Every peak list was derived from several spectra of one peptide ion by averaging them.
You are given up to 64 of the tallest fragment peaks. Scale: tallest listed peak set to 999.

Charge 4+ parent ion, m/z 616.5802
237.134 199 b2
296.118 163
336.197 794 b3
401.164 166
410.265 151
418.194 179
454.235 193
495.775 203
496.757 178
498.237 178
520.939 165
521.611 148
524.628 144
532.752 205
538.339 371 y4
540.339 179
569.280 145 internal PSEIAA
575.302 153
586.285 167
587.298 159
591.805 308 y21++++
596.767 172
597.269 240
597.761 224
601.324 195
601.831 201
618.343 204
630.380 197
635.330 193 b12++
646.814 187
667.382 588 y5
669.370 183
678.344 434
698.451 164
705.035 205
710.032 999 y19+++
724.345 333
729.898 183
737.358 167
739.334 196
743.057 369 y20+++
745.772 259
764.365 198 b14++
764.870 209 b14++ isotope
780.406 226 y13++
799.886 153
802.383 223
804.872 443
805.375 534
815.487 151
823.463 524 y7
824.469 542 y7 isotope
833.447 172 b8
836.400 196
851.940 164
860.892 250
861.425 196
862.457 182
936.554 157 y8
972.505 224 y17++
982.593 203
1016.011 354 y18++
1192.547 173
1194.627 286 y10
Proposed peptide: VHVPSEIAAHEVEEIGVEHLLR
Match confidence: 0.99
PTMs: none | Chemical formula: C109H175N31O34 | Backbone bonds with an ion: 12 of 21 | Stretches of unproven order: E6-A8, H10-V12, G16-V17, H19-R22

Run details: The sample originates from Zea mays. The method of fragmentation was CID.